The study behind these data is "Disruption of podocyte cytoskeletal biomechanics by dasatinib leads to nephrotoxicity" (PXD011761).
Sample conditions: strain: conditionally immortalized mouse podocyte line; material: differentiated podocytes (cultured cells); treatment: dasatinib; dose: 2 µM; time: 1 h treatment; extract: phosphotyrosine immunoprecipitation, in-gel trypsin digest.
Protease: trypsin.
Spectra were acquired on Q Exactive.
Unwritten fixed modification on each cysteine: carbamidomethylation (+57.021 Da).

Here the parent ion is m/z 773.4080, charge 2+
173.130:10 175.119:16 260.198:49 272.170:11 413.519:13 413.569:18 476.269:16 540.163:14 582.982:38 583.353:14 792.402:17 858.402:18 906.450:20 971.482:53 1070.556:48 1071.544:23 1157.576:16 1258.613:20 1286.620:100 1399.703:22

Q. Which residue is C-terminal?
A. K = lysine.

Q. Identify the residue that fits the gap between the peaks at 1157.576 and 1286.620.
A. Measured gap 129.044 versus residue mass 129.043: a match to glutamate (E).

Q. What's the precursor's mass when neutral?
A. The m/z less the proton mass (1.00728), all multiplied by 2, is 1544.801 Da.

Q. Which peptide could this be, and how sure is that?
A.
1. VTEENRELVSELK (very high)

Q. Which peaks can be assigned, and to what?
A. 173.13 a2; 260.20 y2; 476.27 y4; 858.40 b7; 971.48 b8; 1070.56 b9; 1157.58 b10; 1286.62 b11; 1399.70 b12

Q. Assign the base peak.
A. Assignment for m/z 1286.620: b11, i.e. the first 11 residues (VTEENRELVSE), charge 1+.

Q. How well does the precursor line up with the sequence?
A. The calculated value is m/z 773.4096, and the resulting error is -2.0 ppm.

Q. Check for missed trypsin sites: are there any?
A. n = 1; after R6.